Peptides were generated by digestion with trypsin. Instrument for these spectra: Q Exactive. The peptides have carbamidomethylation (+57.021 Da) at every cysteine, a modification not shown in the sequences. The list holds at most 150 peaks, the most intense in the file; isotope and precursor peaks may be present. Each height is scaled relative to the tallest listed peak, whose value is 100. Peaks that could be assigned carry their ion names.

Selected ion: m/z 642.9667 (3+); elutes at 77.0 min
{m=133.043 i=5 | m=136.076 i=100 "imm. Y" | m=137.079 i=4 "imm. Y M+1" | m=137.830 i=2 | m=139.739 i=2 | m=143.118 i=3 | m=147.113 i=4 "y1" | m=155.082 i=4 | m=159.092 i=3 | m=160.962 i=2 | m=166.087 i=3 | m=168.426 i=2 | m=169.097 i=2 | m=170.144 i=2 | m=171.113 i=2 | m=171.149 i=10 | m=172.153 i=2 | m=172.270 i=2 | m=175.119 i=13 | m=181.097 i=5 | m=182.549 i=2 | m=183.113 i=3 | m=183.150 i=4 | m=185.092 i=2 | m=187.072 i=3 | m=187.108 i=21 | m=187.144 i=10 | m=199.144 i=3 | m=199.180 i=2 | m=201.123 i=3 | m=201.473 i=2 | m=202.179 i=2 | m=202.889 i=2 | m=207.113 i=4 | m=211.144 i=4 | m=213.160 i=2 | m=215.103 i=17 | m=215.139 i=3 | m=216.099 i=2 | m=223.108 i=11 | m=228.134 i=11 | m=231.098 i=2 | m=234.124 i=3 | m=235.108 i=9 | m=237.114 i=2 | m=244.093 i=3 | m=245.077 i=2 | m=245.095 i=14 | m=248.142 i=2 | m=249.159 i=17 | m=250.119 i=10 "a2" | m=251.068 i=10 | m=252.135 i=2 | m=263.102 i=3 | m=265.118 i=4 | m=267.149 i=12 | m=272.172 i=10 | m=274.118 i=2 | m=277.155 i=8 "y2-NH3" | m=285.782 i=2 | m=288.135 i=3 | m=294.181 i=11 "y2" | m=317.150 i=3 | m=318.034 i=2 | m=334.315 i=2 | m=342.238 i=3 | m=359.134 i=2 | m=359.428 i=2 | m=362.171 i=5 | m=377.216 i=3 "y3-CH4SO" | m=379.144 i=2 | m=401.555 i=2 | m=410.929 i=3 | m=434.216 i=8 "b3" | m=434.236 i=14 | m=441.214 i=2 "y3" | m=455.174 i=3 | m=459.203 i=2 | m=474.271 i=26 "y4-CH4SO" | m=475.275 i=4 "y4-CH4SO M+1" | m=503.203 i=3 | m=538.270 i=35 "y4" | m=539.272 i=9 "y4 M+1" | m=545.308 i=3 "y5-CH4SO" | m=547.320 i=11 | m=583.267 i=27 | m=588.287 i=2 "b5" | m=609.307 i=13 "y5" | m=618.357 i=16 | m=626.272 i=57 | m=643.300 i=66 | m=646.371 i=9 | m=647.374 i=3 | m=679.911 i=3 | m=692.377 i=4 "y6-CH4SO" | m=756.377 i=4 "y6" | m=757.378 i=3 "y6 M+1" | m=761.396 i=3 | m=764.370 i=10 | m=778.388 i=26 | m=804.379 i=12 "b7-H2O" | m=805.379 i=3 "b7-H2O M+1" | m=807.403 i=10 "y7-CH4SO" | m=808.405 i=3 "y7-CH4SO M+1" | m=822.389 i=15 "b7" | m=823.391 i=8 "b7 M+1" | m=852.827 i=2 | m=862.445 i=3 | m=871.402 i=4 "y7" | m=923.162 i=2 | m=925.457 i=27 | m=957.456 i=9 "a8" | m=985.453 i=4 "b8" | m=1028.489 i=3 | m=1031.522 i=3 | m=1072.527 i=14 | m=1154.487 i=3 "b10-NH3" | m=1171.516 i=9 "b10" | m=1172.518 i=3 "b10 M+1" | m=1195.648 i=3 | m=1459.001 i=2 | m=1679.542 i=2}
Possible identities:
1. NYRPGFSYADFAPM[Oxidation]FK (99%)
Mods: oxidation on M14 | Theoretical neutral mass: 1925.8771 Da | Precursor error: +0.6 ppm | Explained intensity: 35% | Precursor neutral mass: 1925.878 Da | Order not shown by the fragments: N1-R3, P4-G5, F6-S7